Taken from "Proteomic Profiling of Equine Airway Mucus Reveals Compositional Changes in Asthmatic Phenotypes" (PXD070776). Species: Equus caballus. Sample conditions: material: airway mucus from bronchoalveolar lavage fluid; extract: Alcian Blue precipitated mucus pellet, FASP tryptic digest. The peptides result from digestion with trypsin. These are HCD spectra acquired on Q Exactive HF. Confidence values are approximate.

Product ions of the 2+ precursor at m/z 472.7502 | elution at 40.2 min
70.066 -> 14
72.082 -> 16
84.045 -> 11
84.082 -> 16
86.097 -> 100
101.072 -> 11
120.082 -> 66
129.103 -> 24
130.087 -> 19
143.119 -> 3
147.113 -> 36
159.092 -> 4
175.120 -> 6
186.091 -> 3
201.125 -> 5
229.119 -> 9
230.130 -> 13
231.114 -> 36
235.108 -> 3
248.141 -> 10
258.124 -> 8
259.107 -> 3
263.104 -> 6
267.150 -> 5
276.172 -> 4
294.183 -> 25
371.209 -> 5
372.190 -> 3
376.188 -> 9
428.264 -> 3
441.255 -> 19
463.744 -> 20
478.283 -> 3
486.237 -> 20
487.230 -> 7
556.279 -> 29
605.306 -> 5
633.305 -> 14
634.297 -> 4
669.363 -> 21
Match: QFLDFFK
Confidence in the match: almost certain
Modifications: none | Formula: C48H65N9O11 | Calculated monoisotopic mass: 943.4804 Da | Precursor mass error: +5.8 ppm | Explained intensity: 80% | Bonds covered: 5 of 6 | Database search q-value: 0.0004 | Protein's organism: Equus caballus | Stretches of unproven order: Q1-F2
Fragment ions:
immonium Q-NH3 84.045
immonium K-NH3 84.082
immonium L/I 86.097
a1 101.072
immonium F 120.082
y1-H2O 129.103
y1-NH3 130.087
y1 147.113
internal LD-CO 201.125
internal LD 229.119
internal DF-CO 235.108
a2 248.141
b2-H2O 258.124
b2-NH3 259.107
internal DF 263.104
y2-H2O 276.172
y2 294.183
b3-H2O 371.209
b3-NH3 372.190
internal FLD 376.188
y3 441.255
precursor-H2O 2+ 463.744
b4-H2O 486.237
y4 556.279
b5-H2O 633.305
y5 669.363